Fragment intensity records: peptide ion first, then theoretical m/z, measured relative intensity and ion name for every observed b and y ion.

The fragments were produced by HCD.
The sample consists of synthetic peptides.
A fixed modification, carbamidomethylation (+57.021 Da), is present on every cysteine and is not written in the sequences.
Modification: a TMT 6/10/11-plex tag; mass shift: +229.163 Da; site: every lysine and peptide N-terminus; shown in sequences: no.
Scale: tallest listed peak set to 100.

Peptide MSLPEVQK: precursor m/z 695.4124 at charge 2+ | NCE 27
361.211 43 b1
376.276 26 y1
415.253 5 y5²⁺
448.243 37 b2
504.334 21 y2
515.311 2 y7²⁺
561.327 100 b3
603.403 22 y3
658.380 2 b4
732.445 4 y4
787.422 15 b5
829.498 95 y5
886.491 9 b6
942.582 8 y6
1014.549 8 b7
1029.614 21 y7

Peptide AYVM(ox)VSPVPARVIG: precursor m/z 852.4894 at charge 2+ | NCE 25
301.207 37 b1
464.271 28 b2
563.339 32 b3
612.383 44 y6
708.897 25 b11²⁺
710.374 17 b4
758.431 34 b12²⁺
808.504 44 y8
809.443 30 b5
814.973 100 b13²⁺
895.536 37 y9
896.475 27 b6
994.604 13 y10
1092.596 37 b8
1141.640 13 y11
1240.708 9 y12
1403.771 14 y13

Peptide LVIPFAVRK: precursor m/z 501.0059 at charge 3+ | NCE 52
343.254 90 b1
351.745 1 y4²⁺
376.276 31 y1
442.323 100 b2
473.805 6 y6²⁺
530.347 2 y7²⁺
532.377 2 y2
555.407 50 b3
799.528 2 b5
849.551 1 y5
946.604 8 y6
1059.688 1 y7

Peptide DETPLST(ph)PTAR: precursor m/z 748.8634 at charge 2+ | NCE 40
175.119 50 y1
246.156 14 y2
345.197 39 b1
444.257 100 y4
474.240 47 b2
575.287 56 b3
672.340 5 b4
785.424 36 b5
872.456 8 b6

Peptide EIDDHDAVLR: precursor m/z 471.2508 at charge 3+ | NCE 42
175.119 71 y1
288.203 14 y2
355.701 11 y6²⁺
359.213 56 b1
387.271 14 y3
413.214 3 y7²⁺
420.208 11 b5²⁺
458.309 71 y4
472.297 22 b2
477.722 33 b6²⁺
513.240 3 b7²⁺
573.336 70 y5
587.324 54 b3
702.351 100 b4
710.394 8 y6
825.421 3 y7
940.448 3 y8

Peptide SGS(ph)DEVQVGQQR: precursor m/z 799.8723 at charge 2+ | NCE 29
175.119 54 y1
303.178 16 y2
317.202 28 b1
374.224 19 b2
431.236 9 y3
488.258 51 y4
541.222 7 b3
587.326 35 y5
656.249 52 b4
715.385 48 y6
785.292 21 b5
814.453 48 y7
884.360 27 b6
943.496 100 y8
1012.419 28 b7
1058.522 58 y9
1111.487 23 b8
1168.508 8 b9
1424.626 6 b11

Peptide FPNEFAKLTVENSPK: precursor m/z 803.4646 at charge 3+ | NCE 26
377.239 100 b1
473.328 50 y2
560.361 17 y3
646.874 17 b7²⁺
674.403 33 y4
703.416 50 b8²⁺
753.940 33 b9²⁺
867.995 33 b11²⁺
968.533 17 b13²⁺
1016.578 83 y14²⁺

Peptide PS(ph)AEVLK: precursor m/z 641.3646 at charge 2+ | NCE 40
327.223 4 b1
376.276 100 y1
489.360 65 y2
494.221 7 b2
565.258 3 b3
588.428 50 y3
694.301 10 b4
717.471 27 y4
788.508 34 y5
793.369 6 b5

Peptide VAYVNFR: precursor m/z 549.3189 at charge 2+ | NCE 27
175.119 100 y1
322.187 91 y2
329.239 93 b1
400.276 27 b2
436.230 4 y3
535.299 6 y4
563.339 60 b3
662.407 40 b4
698.362 13 y5
769.399 46 y6
776.450 43 b5
923.519 16 b6